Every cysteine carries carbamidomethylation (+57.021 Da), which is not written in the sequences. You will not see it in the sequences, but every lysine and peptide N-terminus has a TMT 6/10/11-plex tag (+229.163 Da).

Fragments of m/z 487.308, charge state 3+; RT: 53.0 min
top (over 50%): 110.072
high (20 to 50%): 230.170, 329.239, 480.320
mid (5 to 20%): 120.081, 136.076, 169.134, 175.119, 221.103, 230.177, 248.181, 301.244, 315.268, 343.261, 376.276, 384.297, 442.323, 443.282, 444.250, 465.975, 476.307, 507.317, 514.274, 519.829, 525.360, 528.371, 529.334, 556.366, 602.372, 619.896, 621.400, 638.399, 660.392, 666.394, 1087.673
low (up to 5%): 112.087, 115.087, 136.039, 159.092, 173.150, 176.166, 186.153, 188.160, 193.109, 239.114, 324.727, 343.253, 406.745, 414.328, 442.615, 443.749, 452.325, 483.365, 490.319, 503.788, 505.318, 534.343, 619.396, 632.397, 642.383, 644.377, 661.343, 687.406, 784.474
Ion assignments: y(1) +K at 376.276, y(2) +E at 505.318, y(3) +P at 602.372, b(1) +V at 329.239, b(2) +L at 442.323, b(3)-64 at 525.360, a(1) at 301.244, a(2) at 414.328, prec-64^3 at 465.975, imm R-17 at 112.087, cleaved tag at 230.170
Top hit: VLM[Oxidation]LRPEK 90%
Mods: oxidation on M3 | Molecular formula: C60[13C]8H120N14[15N]2O16S | Theoretical neutral mass: 1458.8998 Da | Bonds covered: 5 of 7 | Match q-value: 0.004 | Protein match: General transcription factor 3C polypeptide 5 (GTF3C5, Q9Y5Q8) | Position in protein: 149-156 | Observed mass: 1458.902 Da

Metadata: The sample was obtained from Homo sapiens. The sample: run type: fraction series; material: cells; fraction: 8. Digestion protease: trypsin. Setup: Q Exactive HF, HCD.